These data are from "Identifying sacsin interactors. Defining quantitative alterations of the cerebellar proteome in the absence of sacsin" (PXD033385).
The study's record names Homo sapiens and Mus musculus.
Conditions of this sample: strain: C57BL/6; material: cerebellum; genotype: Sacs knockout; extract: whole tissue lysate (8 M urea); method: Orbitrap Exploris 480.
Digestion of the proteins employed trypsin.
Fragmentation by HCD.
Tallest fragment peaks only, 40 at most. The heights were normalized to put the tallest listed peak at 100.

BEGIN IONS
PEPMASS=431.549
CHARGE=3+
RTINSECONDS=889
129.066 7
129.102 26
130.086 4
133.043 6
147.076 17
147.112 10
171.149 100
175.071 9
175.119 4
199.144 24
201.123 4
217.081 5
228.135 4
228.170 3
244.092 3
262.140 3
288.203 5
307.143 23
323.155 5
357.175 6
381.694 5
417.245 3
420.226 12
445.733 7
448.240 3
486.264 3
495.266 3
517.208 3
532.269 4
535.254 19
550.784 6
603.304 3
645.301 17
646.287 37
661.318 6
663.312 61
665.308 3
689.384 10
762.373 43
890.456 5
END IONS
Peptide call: SSEVKTEDELR
Confidence in the match: confident
Molecular formula: C52H89N15O23
Matched intensity: 15%
Cleavages seen: 9 of 10
Precursor neutral mass: 1291.625 Da
Termini: one end was not made by the enzyme
Marked peaks:
  147.076 a2
  175.071 b2
  175.119 y1
  288.203 y2
  417.245 y3
  445.733 y7^2+
  486.264 y8-H2O^2+
  495.266 y8^2+
  532.269 y4
  550.784 y9-H2O^2+
  603.304 y10^2+
  661.318 y5
  890.456 y7